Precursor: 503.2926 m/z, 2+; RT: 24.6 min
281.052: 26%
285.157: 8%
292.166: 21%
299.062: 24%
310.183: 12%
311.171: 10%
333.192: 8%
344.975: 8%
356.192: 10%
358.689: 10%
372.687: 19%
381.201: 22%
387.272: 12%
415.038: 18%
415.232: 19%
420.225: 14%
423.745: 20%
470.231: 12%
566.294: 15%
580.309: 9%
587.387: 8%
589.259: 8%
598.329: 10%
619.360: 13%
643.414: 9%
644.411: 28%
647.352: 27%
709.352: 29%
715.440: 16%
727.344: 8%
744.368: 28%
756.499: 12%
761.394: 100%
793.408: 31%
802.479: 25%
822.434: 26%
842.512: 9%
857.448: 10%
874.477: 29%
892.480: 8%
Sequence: YKQGGINLL (90%)
Modifications: none; Theoretical neutral mass: 1004.5655 Da; Share of listed intensity explained: 42%; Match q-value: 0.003; Neutral mass: 1004.571 Da
Peak assignments: 761.39 b_7 | 874.48 b_8 | 744.37 b_7-17 | 647.35 b_6 | 381.20 b_7^2 | 292.17 b_2 | 372.69 b_7-17^2 | 420.23 b_3 | 619.36 a_6 | 356.19 int QGGI | 857.45 b_8-17 | 842.51 y_8 | 285.16 int GIN

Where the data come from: Source organism: Myxococcus xanthus DK 1622. Sample details: strain: DK1622 background; material: cells. Proteins were subjected to digestion with trypsin. Spectra from Orbitrap Exploris 480, fragmentation method HCD.